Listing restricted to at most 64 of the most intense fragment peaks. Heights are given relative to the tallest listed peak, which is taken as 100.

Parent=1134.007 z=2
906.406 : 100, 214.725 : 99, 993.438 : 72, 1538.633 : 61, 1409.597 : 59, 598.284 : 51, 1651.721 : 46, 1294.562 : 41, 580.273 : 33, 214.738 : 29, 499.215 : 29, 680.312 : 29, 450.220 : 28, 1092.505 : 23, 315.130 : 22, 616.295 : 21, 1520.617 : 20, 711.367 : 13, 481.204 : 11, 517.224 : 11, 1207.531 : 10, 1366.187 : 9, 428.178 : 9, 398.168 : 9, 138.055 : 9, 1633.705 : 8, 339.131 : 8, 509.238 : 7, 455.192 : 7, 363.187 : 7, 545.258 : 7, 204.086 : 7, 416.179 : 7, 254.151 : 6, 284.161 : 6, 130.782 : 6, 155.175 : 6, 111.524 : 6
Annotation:
906.406: y8
993.438: y9
1538.633: y14
1409.597: y13
598.284: b7-H2O
1651.721: y15
1294.562: y12
499.215: b6-H2O
680.312: y6
450.220: y4
1092.505: y10
315.130: b4
616.295: b7
1520.617: y14-H2O
711.367: b8-H2O
517.224: b6
1207.531: y11
398.168: b5-H2O
1633.705: y15-H2O
363.187: y3
416.179: b5
284.161: internal VSP
Sequence: AAGDTTVIEN[Deamidated]SDVSPETESSEK [confident]
Modified residues: deamidation on N10
Chemical formula: C91H147N23O44
Calculated mass: 2265.9972 Da
Matched intensity: 72%
From protein: Kinectin (KTN1, Q86UP2)
Location: 1300-1321
Taxon: Homo sapiens
Residues whose order the peaks leave open: A1-D4, P15-E16, T17-E18, S20-K22

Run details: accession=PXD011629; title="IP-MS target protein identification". The sample: material: SDS-PAGE gel band of immunoprecipitate; treatment: immunoprecipitation with monoclonal antibody; extract: antibody pull-down, in-gel digest. Protease used: trypsin. Fragmented by HCD.